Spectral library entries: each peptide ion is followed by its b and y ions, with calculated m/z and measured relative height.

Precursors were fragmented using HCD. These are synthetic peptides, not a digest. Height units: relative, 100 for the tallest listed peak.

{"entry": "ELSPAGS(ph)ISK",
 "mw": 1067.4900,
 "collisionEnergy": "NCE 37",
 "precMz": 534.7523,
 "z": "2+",
 "ms2": [[147.113, 50, "y1"], [234.145, 56, "y2"], [243.134, 63, "b2"], [347.229, 22, "y3"], [370.173, 100, "y7++"], [642.286, 35, "y6"], [739.339, 48, "y7"], [826.371, 18, "y8"]]}

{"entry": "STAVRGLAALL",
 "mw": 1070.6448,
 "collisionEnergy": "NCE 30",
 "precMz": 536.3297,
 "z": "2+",
 "ms2": [[132.102, 19, "y1"], [189.087, 3, "b2"], [245.186, 20, "y2"], [378.722, 5, "b8++"], [414.240, 6, "b9++"], [470.782, 1, "b10++"], [515.294, 3, "b5"], [685.399, 5, "b7"], [713.467, 3, "y7"], [756.436, 18, "b8"], [812.535, 2, "y8"], [827.473, 100, "b9"], [883.572, 7, "y9"], [940.557, 31, "b10"]]}

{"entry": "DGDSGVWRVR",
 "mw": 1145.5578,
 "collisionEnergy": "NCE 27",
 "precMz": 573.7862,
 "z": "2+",
 "ms2": [[173.056, 1, "b2"], [175.119, 8, "y1"], [274.187, 2, "y2"], [288.083, 3, "b3"], [375.115, 1, "b4"], [386.732, 2, "y6++"], [430.248, 78, "y7++"], [432.136, 1, "b5"], [487.762, 3, "y8++"], [516.273, 100, "y9++"], [531.205, 2, "b6"], [616.368, 2, "y4"], [873.385, 2, "b8"], [972.453, 4, "b9"]]}

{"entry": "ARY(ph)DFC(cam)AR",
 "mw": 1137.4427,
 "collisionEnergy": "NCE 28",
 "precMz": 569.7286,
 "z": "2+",
 "ms2": [[175.119, 47, "y1"], [228.146, 9, "b2"], [246.156, 18, "y2"], [406.187, 16, "y3"], [447.154, 8, "b6++"], [471.175, 2, "b3"], [482.673, 2, "b7++"], [534.210, 8, "y7++"], [553.255, 100, "y4"], [586.202, 97, "b4"], [668.282, 12, "y5"], [733.271, 21, "b5"], [893.301, 31, "b6"], [911.312, 42, "y6"], [964.338, 31, "b7"]]}

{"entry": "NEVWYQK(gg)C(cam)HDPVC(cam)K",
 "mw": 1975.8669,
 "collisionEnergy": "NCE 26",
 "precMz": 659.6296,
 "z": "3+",
 "ms2": [[136.075, 1, "imm Y"], [147.113, 3, "y1"], [244.093, 48, "b2"], [307.143, 7, "y2"], [343.161, 24, "b3"], [458.194, 1, "y7++"], [503.265, 21, "y4"], [529.241, 3, "b4"], [579.263, 6, "y8++"], [618.292, 4, "y5"], [643.292, 10, "y9++"], [692.304, 1, "b5"], [724.824, 43, "y10++"], [737.812, 2, "b10++"], [755.350, 3, "y6"], [817.864, 100, "y11++"], [867.398, 66, "y12++"], [915.381, 3, "y7"], [931.919, 6, "y13++"], [1157.519, 2, "y8"]]}

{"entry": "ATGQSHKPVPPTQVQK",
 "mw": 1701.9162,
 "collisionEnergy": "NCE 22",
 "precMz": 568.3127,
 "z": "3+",
 "ms2": [[399.229, 100, "y7++"], [453.743, 50, "b9++"], [502.270, 17, "b10++"], [700.399, 17, "y6"], [765.923, 17, "y14++"], [797.452, 33, "y7"], [906.479, 33, "b9"]]}

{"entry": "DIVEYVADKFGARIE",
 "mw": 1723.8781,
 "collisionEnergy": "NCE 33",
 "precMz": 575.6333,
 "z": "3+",
 "ms2": [[229.118, 83, "b2"], [328.187, 9, "b3"], [410.737, 4, "y7++"], [417.246, 2, "y3"], [457.229, 2, "b4"], [468.251, 4, "y8++"], [488.283, 2, "y4"], [503.769, 17, "y9++"], [545.304, 26, "y5"], [553.304, 24, "y10++"], [634.835, 54, "y11++"], [692.373, 30, "y6"], [699.357, 57, "y12++"], [748.891, 100, "y13++"], [820.468, 15, "y7"], [935.495, 15, "y8"], [1006.532, 28, "y9"], [1105.600, 9, "y10"], [1268.663, 4, "y11"]]}